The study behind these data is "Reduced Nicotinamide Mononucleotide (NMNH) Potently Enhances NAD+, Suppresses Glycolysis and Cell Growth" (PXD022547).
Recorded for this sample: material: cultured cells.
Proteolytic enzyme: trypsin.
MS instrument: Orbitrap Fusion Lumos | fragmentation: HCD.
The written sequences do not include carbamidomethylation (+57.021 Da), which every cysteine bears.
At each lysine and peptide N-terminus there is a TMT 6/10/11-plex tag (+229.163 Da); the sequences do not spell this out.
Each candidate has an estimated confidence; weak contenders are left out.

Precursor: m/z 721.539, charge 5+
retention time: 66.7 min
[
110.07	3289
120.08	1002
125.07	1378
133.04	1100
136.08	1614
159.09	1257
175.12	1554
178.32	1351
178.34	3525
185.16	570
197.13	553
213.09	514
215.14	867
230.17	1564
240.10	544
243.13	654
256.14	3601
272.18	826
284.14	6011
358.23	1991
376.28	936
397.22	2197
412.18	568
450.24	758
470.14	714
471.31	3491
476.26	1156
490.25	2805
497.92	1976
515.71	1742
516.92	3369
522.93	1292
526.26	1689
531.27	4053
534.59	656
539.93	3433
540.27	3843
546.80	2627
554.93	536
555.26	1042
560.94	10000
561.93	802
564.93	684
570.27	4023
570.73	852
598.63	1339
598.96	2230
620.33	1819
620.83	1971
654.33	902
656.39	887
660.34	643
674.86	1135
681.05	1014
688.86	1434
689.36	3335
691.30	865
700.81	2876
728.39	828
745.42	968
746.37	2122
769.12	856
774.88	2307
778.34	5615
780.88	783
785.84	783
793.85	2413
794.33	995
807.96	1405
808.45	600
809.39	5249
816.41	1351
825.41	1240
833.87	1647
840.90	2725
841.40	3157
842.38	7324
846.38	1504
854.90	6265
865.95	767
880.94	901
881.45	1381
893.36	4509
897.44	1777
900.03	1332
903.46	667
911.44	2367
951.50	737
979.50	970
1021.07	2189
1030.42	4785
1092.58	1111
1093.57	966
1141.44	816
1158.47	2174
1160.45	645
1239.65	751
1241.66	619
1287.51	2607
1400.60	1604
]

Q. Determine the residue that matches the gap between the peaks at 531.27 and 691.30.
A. The gap comes to 160.03. The residue that fits is cysteine (C) with carbamidomethylation, residue mass 160.03.

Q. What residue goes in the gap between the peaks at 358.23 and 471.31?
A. They sit 113.08 apart, and that matches leucine or isoleucine (L/I) (residue mass 113.08).

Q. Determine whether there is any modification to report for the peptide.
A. The answer is no.

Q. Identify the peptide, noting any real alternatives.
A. QLPCNHLFHDGCIVPWLEQHDSCPVCR
Confidence in the match: 99%

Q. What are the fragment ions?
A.
y1 175.12
y4 531.27
y5 691.30
y6 778.34
y7 893.36
y8 1030.42
y8²⁺ 515.71
y9 1158.47
y10 1287.51
y11 1400.60
y11²⁺ 700.81
y12²⁺ 793.85
y13²⁺ 842.38
b1 358.23
b2 471.31
b4 728.39
b6 979.50
b6²⁺ 490.25
b7 1092.58
b7²⁺ 546.80
b8 1239.65
b8²⁺ 620.33
b9²⁺ 688.86
b10²⁺ 746.37
b10³⁺ 497.92
b11²⁺ 774.88
b11³⁺ 516.92
b12²⁺ 854.90
b12³⁺ 570.27
b13²⁺ 911.44
y9-NH3 1141.44
y9-H2O²⁺ 570.73
y13-NH3²⁺ 833.87
b5-NH3 825.41
b12-NH3²⁺ 846.38
int(VP) 197.13
int(LE-CO) 215.14
int(LE) 243.13
int(PW-CO) 256.14
int(PW) 284.14
int(PWL) 397.22
int(HDGC) 470.14
int(PWLE) 526.26
int(PWLEQ) 654.33
imm. H 110.07
imm. F 120.08
imm. C(cam) 133.04
imm. W 159.09
tag ion 230.17
b8²⁺ 13C 620.83

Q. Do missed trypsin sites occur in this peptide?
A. No.

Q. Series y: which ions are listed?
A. y1, y4, y5, y6, y7, y8, y9, y10, y11, y12 and y13.

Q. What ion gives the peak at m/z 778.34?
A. For m/z 778.34, the assignment is y6: the last 6 residues (SCPVCR), charge 1+.